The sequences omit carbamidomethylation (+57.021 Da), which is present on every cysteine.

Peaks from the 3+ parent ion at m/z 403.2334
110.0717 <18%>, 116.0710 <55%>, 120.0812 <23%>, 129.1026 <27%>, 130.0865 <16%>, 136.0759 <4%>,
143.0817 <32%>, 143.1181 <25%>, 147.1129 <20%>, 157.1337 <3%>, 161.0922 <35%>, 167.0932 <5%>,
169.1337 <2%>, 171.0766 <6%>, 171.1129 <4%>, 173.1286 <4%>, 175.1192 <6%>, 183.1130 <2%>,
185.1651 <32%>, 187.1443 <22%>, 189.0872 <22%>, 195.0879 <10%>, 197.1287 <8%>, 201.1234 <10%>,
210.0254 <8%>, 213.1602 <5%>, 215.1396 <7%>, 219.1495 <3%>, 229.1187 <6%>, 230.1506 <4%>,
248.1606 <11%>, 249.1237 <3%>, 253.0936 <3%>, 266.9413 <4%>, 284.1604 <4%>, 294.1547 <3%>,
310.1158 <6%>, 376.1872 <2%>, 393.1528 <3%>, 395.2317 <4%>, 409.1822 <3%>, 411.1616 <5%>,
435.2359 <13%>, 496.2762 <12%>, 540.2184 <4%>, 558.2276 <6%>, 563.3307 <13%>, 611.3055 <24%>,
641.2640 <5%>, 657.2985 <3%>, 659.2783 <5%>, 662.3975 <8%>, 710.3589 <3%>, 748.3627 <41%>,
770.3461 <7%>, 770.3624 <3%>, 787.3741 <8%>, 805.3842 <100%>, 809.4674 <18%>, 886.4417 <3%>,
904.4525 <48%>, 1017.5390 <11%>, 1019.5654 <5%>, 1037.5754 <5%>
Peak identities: 175.12 y1, 435.24 y3, 563.33 y4, 662.40 y5, 809.47 y6, 1037.58 y8, 171.11 b2, 1019.57 y8-H2O, 143.12 a2, 120.08 F immonium, 136.08 Y immonium
Best candidate: AVEVFVKPYR
Chance of being right: 0.99
Not ruled out: none
Error: +1.9 ppm
Intensity explained: 15%
Backbone bonds with an ion: 6 of 9
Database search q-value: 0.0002
Measured neutral mass: 1206.678 Da
Order not fixed by the main ion series: A1-V2, E3-V4, P8-Y9

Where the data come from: The sample material stems from Trypanosoma brucei. Experimental condition: material: cells; time: bloodstream form. The protease used was trypsin. Source instrument: Q Exactive. Fragments with a clear isotope pattern were recalculated as singly charged ions.